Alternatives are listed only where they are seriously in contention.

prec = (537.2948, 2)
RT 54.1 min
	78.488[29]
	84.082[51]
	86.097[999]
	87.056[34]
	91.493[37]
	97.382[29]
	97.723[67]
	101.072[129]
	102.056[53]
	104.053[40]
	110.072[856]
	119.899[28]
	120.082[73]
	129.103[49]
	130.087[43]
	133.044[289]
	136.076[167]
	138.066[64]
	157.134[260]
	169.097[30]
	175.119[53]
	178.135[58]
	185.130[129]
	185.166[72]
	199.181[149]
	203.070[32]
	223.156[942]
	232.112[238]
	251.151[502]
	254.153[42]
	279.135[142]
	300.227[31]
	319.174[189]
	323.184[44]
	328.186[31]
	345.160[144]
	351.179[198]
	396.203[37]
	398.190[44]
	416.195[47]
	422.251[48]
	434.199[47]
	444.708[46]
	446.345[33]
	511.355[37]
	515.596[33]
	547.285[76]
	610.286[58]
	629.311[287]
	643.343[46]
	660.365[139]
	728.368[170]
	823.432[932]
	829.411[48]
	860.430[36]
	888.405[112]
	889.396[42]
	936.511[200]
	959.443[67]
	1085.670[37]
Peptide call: HIYLLDSGR
Probability correct: 0.99
Mods: none
Calculated monoisotopic mass: 1072.5665 Da
Mass error: +7.9 ppm
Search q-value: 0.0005
Species: Nematostella vectensis
Precursor neutral mass: 1072.575 Da
Order not shown by the fragments: S7-G8
Marked peaks:
immonium L/I: 86.097
a2: 223.156
y7: 823.432
immonium H: 110.072
b2: 251.151
y8: 936.511
y3: 319.174
immonium Y: 136.076
y6: 660.365
y5: 547.285
y1: 175.119
y4-H2O: 416.195
y4: 434.199
y6-NH3: 643.343
b3-H2O: 396.203

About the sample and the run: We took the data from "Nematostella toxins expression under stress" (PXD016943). The sample comes from Nematostella vectensis. Sample conditions: material: whole polyps (3 females pooled); strain: North Carolina population; treatment: control (20 °C, normal conditions). Proteins were proteolysed with trypsin. Peptides were fragmented with HCD and the spectra were recorded on Q Exactive.